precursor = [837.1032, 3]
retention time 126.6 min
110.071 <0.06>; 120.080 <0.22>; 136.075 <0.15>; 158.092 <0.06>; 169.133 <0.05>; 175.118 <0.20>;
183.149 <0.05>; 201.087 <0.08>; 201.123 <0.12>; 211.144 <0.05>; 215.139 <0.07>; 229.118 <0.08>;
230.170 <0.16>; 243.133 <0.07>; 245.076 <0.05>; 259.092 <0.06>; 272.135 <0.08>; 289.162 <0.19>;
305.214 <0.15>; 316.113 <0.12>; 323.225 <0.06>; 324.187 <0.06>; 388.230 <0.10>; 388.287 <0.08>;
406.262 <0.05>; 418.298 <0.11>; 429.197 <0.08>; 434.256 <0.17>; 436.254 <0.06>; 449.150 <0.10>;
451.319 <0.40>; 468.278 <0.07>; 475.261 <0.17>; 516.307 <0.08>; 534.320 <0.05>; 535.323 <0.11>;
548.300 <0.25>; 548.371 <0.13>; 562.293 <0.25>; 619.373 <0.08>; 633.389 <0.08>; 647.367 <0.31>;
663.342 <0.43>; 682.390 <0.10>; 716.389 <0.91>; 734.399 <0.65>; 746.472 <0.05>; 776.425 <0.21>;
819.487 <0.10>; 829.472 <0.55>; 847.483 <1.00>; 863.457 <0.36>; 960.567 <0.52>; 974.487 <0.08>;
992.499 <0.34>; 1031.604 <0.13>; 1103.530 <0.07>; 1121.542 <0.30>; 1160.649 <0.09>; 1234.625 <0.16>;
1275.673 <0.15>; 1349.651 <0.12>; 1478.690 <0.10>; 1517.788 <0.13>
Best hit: [TMTpro]-ENVSLLAEDLEESLTSSVGGR, 0.99
Modified residues: a TMTpro tag on the N-terminus
Monoisotopic mass: 2508.2880 Da
Error: -0.1 ppm
Organism: Mus musculus
Measured neutral mass: 2508.288 Da
Order not fixed by the main ion series: none
Assignments:
110.071 <0.06> unknown; 120.080 <0.22> unknown; 136.075 <0.15> unknown; 158.092 <0.06> y1-NH3; 169.133 <0.05> unknown; 175.118 <0.20> y1;
183.149 <0.05> unknown; 201.087 <0.08> AE internal; 201.123 <0.12> SL internal; 211.144 <0.05> unknown; 215.139 <0.07> LT internal; 229.118 <0.08> DL internal;
230.170 <0.16> unknown; 243.133 <0.07> LE internal; 245.076 <0.05> ED internal; 259.092 <0.06> EE internal; 272.135 <0.08> y3-NH3; 289.162 <0.19> y3;
305.214 <0.15> tag ion; 316.113 <0.12> AED internal; 323.225 <0.06> unknown; 324.187 <0.06> unknown; 388.230 <0.10> y4; 388.287 <0.08> unknown;
406.262 <0.05> a1; 418.298 <0.11> unknown; 429.197 <0.08> LAED internal; 434.256 <0.17> b1; 436.254 <0.06> unknown; 449.150 <0.10> unknown;
451.319 <0.40> unknown; 468.278 <0.07> unknown; 475.261 <0.17> y5; 516.307 <0.08> unknown; 534.320 <0.05> unknown; 535.323 <0.11> unknown;
548.300 <0.25> b2; 548.371 <0.13> unknown; 562.293 <0.25> y6; 619.373 <0.08> a3; 633.389 <0.08> unknown; 647.367 <0.31> b3;
663.342 <0.43> y7; 682.390 <0.10> unknown; 716.389 <0.91> b4-H2O; 734.399 <0.65> b4; 746.472 <0.05> unknown; 776.425 <0.21> y8;
819.487 <0.10> a5; 829.472 <0.55> b5-H2O; 847.483 <1.00> b5; 863.457 <0.36> y9; 960.567 <0.52> b6; 974.487 <0.08> y10-H2O;
992.499 <0.34> y10; 1031.604 <0.13> b7; 1103.530 <0.07> y11-H2O; 1121.542 <0.30> y11; 1160.649 <0.09> b8; 1234.625 <0.16> y12;
1275.673 <0.15> b9; 1349.651 <0.12> y13; 1478.690 <0.10> y14; 1517.788 <0.13> b11

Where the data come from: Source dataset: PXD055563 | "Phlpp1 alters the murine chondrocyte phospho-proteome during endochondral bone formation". The specimen is from Mus musculus. Sample details: material: chondrocytes; extract: total protein (unenriched); fraction: 07. Proteolysis was carried out with trypsin. Acquisition instrument: Orbitrap Fusion Lumos.